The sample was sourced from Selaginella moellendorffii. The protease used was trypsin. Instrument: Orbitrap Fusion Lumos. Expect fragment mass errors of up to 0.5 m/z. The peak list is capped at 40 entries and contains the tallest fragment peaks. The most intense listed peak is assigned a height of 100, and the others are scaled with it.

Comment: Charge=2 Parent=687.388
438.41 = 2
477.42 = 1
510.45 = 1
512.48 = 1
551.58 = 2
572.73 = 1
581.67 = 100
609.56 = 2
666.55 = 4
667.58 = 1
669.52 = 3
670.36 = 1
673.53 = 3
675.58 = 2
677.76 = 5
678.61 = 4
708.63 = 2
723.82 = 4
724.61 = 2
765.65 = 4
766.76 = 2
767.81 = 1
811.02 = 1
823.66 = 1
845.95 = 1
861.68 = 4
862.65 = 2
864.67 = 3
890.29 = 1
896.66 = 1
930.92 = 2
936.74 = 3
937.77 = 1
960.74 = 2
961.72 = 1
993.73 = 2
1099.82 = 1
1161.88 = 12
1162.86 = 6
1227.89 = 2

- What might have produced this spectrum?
  VLPAEVVDLYQK [confident]

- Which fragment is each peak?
  438.41  y3
581.67  y10++
609.56  b6
666.55  y5
667.58  y5 isotope
708.63  b7
765.65  y6
766.76  y6 isotope
823.66  b8
864.67  y7
936.74  b9
937.77  b9 isotope
993.73  y8
1099.82  b10
1161.88  y10
1162.86  y10 isotope
1227.89  b11

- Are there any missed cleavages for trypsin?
  No missed sites.

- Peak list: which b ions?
  b6, b7, b8, b9, b10 and b11.

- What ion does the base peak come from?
  For m/z 581.67, the assignment is y10++: the last 10 residues (PAEVVDLYQK), charge 2+.

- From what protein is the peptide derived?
  Uncharacterized protein (SELMODRAFT_233415, D8S8T4), residues 80 to 91.